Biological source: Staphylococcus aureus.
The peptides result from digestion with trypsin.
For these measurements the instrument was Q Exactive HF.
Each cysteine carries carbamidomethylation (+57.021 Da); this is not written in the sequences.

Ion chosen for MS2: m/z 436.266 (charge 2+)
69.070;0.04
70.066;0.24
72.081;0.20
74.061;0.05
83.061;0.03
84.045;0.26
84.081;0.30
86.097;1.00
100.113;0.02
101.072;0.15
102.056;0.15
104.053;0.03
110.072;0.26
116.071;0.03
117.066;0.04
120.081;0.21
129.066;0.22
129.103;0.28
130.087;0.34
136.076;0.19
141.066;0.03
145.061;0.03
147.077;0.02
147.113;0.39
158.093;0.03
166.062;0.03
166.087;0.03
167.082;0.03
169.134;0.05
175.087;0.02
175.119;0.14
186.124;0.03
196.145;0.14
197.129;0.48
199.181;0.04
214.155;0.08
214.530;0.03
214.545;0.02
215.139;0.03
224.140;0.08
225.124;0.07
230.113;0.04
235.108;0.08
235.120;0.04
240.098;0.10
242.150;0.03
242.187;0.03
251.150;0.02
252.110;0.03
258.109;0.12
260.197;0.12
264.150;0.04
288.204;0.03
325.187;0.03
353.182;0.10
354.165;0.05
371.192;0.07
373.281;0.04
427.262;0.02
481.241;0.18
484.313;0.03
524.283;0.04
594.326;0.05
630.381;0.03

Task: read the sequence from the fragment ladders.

The precursor m/z of 436.266 at charge 2+ translates to a neutral mass of 870.517 Da.

y-ion ladder, read starting at the C-terminus, from H2O plus a proton (19.018):
y1 147.113: +128.095 = K
y2 260.197: +113.084 = L/I
y3 373.281: +113.084 = L/I
y5 630.381: +257.100 = possibly A + W, or C(+57.02) + P, or E + Q (order not shown)
Delta (MH+ - last y): 241.14 = possibly L/I + Q (order not shown)

Beginning at a proton (1.007), read the b ions from the N-terminus:
b2 242.150: +241.143 = possibly L/I + Q (order not shown)
b3 371.192: +129.042 = E

The complement of y 373.281 lies 128.06 from b 371.192: Q

The steps fix [gap 241.143]EQLLK, where a mass stands for residues that they leave open. L stands for leucine or isoleucine, which have the same mass.

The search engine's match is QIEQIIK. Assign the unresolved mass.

241.143 = QI (calculated 241.143)
The peptide's calculated mass is 870.517 Da.

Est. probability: 98%
Assigned peaks: imm. L/I = 86.10, y1 = 147.11, y1-NH3 = 130.09, imm. K-NH3 = 84.08, y1-H2O = 129.10, imm. E-H2O = 84.05, b4-H2O = 481.24, imm. E = 102.06, a1 = 101.07, y2 = 260.20, b3-H2O = 353.18, a2 = 214.16, b2-H2O = 224.14, b3 = 371.19, b2-NH3 = 225.12, b5-H2O = 594.33, b3-NH3 = 354.17, y3 = 373.28, y2-H2O = 242.19, y4-NH3 = 484.31, b2 = 242.15, y5 = 630.38, precursor-H2O++ = 427.26